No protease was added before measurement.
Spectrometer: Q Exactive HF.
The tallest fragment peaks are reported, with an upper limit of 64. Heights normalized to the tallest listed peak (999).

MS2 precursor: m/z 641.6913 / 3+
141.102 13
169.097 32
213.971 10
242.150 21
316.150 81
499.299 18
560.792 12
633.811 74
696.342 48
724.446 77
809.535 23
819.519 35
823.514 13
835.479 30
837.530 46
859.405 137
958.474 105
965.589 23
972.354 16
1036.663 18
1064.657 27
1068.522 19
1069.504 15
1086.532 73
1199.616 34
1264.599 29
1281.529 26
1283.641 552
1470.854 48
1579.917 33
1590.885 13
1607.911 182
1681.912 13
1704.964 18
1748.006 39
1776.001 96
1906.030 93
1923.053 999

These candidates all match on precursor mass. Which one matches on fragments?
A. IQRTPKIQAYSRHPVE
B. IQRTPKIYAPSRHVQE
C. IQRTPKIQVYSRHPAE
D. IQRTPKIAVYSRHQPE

C
Ion types: b and y; matched: 10 for A, 8 for B, 17 for C and 8 for D.

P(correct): 0.99
Fragment annotation:
b2: 242.150
y3: 316.150
b4: 499.299
y6: 696.342
b6: 724.446
a7: 809.535
b7-H2O: 819.519
b7: 837.530
y7: 859.405
y8: 958.474
b8: 965.589
a9: 1036.663
b9: 1064.657
y9-H2O: 1068.522
y9-NH3: 1069.504
y9: 1086.532
y10: 1199.616
b12: 1470.854
a13: 1579.917
b13-NH3: 1590.885
b13: 1607.911
y14: 1681.912
b14: 1704.964
a15: 1748.006
b15: 1776.001
precursor: 1923.053